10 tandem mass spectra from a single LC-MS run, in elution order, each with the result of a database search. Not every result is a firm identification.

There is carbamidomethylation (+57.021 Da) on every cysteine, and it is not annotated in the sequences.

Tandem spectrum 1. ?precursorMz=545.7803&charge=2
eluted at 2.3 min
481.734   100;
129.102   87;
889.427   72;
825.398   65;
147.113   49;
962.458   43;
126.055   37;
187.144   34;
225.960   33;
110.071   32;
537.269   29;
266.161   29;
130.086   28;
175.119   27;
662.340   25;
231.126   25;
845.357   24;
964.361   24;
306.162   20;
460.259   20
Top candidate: KHYASEEVK - 98%
Matched peaks:
147.113 y1
662.340 y6
825.398 y7
962.458 y8
481.734 y8^2
266.161 b2
129.102 y1-H2O
130.086 y1-NH3
537.269 prec-NH3^2
110.071 imm H

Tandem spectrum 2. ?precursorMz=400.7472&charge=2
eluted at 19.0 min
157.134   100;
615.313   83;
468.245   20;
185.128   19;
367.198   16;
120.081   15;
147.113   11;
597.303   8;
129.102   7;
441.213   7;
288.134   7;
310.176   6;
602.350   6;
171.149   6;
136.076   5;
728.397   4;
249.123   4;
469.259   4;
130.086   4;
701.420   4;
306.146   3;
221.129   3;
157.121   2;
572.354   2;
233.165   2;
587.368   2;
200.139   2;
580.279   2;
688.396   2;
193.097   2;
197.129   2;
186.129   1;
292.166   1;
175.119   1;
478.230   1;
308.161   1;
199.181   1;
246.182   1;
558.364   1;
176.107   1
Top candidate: VVDILNK - 55% / VVADGIVK - 10% / another sequence or form - 35%
More than one sequence is compatible with the scan.
Matched peaks under the best match:
147.113 y1
602.350 y5
701.420 y6
129.102 y1-H2O
130.086 y1-NH3
171.149 a2
Probably co-isolated: AIFTGYK (2+), giving b2 185.128, y2 310.176, y3 367.198, y4 468.245, y5 615.313, y6 728.397

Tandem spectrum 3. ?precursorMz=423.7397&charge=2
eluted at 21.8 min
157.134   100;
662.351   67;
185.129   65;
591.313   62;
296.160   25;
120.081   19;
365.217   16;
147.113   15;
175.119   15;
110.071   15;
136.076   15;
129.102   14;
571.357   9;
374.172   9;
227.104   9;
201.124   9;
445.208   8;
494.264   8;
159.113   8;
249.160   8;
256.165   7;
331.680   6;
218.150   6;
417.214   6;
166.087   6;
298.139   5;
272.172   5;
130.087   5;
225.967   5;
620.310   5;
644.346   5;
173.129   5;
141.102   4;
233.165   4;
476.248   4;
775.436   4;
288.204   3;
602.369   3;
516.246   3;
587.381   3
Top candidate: ALAPEFAK - 99%
Matched peaks:
147.113 y1
218.150 y2
365.217 y3
494.264 y4
591.313 y5
296.160 y5^2
662.351 y6
331.680 y6^2
775.436 y7
185.129 b2
256.165 b3
129.102 y1-H2O
130.087 y1-NH3
201.124 y2-NH3
476.248 y4-H2O
644.346 y6-H2O
157.134 a2
227.104 int(PE)
298.139 int(APE)
374.172 int(PEF)
445.208 int(APEF)
120.081 imm F

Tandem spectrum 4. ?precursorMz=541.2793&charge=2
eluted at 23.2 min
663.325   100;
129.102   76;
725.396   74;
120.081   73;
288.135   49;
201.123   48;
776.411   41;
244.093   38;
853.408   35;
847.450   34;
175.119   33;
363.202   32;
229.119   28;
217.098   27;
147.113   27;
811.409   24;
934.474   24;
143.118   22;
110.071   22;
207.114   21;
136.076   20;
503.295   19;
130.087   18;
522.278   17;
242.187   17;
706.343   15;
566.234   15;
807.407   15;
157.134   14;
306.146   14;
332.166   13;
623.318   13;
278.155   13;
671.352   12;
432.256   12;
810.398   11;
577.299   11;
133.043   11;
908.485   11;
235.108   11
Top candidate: FSAICASAVR - 99%
Matched peaks:
175.119 y1
432.256 y4
503.295 y5
663.325 y6
332.166 y6^2
776.411 y7
847.450 y8
934.474 y9
235.108 b2
306.146 b3
217.098 b2-H2O
288.135 b3-H2O
207.114 a2
120.081 imm F
133.043 imm C(cam)

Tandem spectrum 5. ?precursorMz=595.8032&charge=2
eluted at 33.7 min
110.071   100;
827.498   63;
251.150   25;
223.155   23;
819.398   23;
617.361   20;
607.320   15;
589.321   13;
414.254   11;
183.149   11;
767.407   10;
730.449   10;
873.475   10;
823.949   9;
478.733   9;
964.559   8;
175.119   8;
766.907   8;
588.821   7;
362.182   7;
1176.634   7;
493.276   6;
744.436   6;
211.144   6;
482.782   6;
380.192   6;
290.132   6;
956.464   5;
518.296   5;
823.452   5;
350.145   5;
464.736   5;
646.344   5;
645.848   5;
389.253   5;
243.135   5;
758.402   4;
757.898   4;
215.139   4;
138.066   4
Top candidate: MWESAVVAAAR - 90%
Matched peaks:
175.119 y1
744.436 y8
873.475 y9
290.132 a2
Probably co-isolated: HLEINPDHPIVETLR (3+), giving b2 251.150, b3 380.192, y3 389.253, b4 493.276, y4 518.296, b5 607.320, y5 617.361, y6 730.449, b7 819.398, y7 827.498, b8 956.464, y8 964.559, y10 1176.634

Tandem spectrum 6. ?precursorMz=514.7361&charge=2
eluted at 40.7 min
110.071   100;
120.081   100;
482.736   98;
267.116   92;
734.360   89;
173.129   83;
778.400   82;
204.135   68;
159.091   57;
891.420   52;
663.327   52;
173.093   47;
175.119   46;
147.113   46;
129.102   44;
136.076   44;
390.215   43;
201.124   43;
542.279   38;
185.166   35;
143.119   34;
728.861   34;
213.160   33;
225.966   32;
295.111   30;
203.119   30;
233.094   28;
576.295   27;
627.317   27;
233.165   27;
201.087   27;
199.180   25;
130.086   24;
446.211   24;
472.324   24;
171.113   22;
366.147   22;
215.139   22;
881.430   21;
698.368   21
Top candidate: M(ox)FASWWGK - 99%
Matched peaks:
147.113 y1
204.135 y2
390.215 y3
576.295 y4
663.327 y5
734.360 y6
881.430 y7
295.111 b2
366.147 b3
129.102 y1-H2O
130.086 y1-NH3
267.116 a2
482.736 prec-CH4SO^2
120.081 imm F
159.091 imm W

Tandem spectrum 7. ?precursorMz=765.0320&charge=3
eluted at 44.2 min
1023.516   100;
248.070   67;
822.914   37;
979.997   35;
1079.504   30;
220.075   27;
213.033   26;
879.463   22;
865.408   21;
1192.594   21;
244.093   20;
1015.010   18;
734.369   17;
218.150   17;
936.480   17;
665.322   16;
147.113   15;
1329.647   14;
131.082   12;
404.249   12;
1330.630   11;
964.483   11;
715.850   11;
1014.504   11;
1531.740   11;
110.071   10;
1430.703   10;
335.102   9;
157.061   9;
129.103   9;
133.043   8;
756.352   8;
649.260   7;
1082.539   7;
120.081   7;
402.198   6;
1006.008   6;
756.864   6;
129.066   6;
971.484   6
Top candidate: SCSSNLLTTHLDVMSQDSVAK - 99%
Matched peaks:
147.113 y1
218.150 y2
404.249 y4
734.369 y7
865.408 y8
964.483 y9
1079.504 y10
1192.594 y11
1329.647 y12
665.322 y12^2
1430.703 y13
715.850 y13^2
1531.740 y14
822.914 y15^2
879.463 y16^2
936.480 y17^2
979.997 y18^2
1023.516 y19^2
248.070 b2
335.102 b3
649.260 b6
129.103 y1-H2O
971.484 y18-NH3^2
1014.504 y19-H2O^2
1015.010 y19-NH3^2
220.075 a2
244.093 int(QD)
402.198 int(SSNL)
110.071 imm H
133.043 imm C(cam)

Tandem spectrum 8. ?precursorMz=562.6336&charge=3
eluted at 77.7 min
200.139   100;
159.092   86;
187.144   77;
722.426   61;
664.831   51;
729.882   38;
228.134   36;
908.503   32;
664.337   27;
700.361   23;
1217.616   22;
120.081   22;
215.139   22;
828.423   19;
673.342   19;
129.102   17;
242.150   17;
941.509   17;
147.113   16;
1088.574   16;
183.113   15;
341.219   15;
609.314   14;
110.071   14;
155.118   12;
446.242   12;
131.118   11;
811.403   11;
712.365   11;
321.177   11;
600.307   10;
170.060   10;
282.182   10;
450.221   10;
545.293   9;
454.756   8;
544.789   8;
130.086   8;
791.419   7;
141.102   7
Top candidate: NLLQEFIQHIESSK - 99%
Matched peaks:
147.113 y1
321.177 y3
450.221 y4
700.361 y6
828.423 y7
941.509 y8
1088.574 y9
544.789 y9^2
1217.616 y10
609.314 y10^2
673.342 y11^2
729.882 y12^2
228.134 b2
341.219 b3
129.102 y1-H2O
130.086 y1-NH3
545.293 y5-H2O
811.403 y7-NH3
600.307 y10-H2O^2
664.337 y11-H2O^2
664.831 y11-NH3^2
200.139 a2
242.150 int(LQ)
110.071 imm H
120.081 imm F

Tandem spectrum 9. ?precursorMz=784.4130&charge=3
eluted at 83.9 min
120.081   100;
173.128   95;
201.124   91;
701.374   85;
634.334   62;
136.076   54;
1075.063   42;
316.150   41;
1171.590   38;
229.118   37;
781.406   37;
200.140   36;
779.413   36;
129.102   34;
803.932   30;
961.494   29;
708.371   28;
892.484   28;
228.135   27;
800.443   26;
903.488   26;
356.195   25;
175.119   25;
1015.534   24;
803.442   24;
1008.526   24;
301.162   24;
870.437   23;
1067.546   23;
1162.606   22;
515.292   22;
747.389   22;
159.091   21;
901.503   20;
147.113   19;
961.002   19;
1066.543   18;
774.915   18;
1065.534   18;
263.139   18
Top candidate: NIQIAGSPSAQIYNLFPWFGK - 90%
Matched peaks:
147.113 y1
634.334 y5
1008.526 y8
1171.590 y9
228.135 b2
356.195 b3
781.406 b8
1067.546 b11
129.102 y1-H2O
1162.606 b12-H2O
200.140 a2
120.081 imm F
136.076 imm Y
159.091 imm W

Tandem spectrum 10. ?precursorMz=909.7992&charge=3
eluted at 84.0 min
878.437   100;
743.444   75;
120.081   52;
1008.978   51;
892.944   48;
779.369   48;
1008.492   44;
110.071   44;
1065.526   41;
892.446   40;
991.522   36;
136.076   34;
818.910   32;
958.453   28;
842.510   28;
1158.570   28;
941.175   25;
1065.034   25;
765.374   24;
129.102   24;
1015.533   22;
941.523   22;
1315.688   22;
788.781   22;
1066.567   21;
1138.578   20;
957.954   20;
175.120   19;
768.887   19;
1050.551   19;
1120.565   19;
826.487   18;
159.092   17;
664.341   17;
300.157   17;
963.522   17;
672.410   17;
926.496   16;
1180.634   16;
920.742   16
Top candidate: IGLEWLTMFTGYGATAHLESGGFIR - 90%
Matched peaks:
175.120 y1
1015.533 y9
1315.688 y13
818.910 y16^2
892.446 y17^2
957.954 y18^2
1008.492 y19^2
1065.034 y20^2
926.496 b8-H2O
300.157 int(GLE)
110.071 imm H
120.081 imm F
136.076 imm Y
159.092 imm W
892.944 y17^2 isotope
958.453 y18^2 isotope

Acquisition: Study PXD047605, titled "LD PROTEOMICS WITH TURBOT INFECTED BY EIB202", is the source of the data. Derived from Scophthalmus maximus. Recorded for this sample: material: liver lipid droplets; time: 48 hours post-injection; treatment: PBS injection (control). The proteins had been digested by trypsin. How were the spectra acquired? On Q Exactive HF, using HCD.